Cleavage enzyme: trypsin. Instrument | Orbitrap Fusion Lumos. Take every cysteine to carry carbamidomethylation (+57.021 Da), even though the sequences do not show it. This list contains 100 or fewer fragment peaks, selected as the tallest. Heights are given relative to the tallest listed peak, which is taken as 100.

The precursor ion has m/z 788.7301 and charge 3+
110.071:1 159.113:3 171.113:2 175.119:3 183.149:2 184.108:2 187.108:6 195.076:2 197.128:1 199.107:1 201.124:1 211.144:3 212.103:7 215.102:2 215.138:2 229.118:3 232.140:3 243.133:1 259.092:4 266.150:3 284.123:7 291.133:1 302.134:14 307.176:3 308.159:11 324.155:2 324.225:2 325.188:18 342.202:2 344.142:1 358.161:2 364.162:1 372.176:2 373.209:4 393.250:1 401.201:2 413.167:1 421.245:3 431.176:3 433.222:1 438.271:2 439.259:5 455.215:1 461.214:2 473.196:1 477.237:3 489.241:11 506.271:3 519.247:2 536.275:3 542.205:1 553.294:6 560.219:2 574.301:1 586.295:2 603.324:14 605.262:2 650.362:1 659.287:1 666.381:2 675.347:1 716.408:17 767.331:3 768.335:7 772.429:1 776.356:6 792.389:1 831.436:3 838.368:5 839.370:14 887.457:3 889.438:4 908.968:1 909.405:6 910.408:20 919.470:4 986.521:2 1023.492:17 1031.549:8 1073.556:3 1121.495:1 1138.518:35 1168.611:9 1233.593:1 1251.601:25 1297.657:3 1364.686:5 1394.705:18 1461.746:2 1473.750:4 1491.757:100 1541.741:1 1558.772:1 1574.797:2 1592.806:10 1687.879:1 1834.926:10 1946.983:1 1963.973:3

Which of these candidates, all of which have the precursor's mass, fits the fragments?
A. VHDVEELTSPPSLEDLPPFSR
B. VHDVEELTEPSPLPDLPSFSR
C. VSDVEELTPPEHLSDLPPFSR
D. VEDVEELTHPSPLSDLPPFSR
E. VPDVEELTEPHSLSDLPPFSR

Option C, VSDVEELTPPEHLSDLPPFSR. b and y ions matched: 6 for A, 2 for B, 17 for C, 8 for D and 7 for E.

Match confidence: 99%
Annotated peaks:
m/z 110.071: immonium H
m/z 159.113: a(2)
m/z 171.113: int. TP-CO
m/z 175.119: y(1)
m/z 183.149: int. LP-CO
m/z 187.108: b(2)
m/z 197.128: int. LT-H2O
m/z 199.107: int. TP
m/z 201.124: int. LS
m/z 211.144: int. LP
m/z 215.102: int. DV
m/z 215.138: int. LT
m/z 229.118: int. VE
m/z 243.133: int. EL
m/z 259.092: int. EE
m/z 284.123: b(3)-H2O
m/z 302.134: b(3)
m/z 324.155: int. PPE
m/z 344.142: int. DVE
m/z 358.161: int. VEE
m/z 364.162: int. PEH
m/z 372.176: int. EEL
m/z 373.209: a(4)
m/z 401.201: b(4)
m/z 431.176: int. SDVE
m/z 461.214: int. PPEH
m/z 489.241: y(4)-NH3
m/z 506.271: y(4)
m/z 574.301: int. PPEHL
m/z 586.295: y(5)-NH3
m/z 603.324: y(5)
m/z 659.287: b(6)
m/z 716.408: y(6)
m/z 831.436: y(7)
m/z 908.968: y(16)-H2O 2+
m/z 1031.549: y(9)
m/z 1168.611: y(10)
m/z 1297.657: y(11)
m/z 1394.705: y(12)
m/z 1473.750: y(13)-H2O
m/z 1491.757: y(13)
m/z 1574.797: y(14)-H2O
m/z 1592.806: y(14)
m/z 1687.879: y(15)-H2O
m/z 1834.926: y(16)
m/z 1963.973: y(17)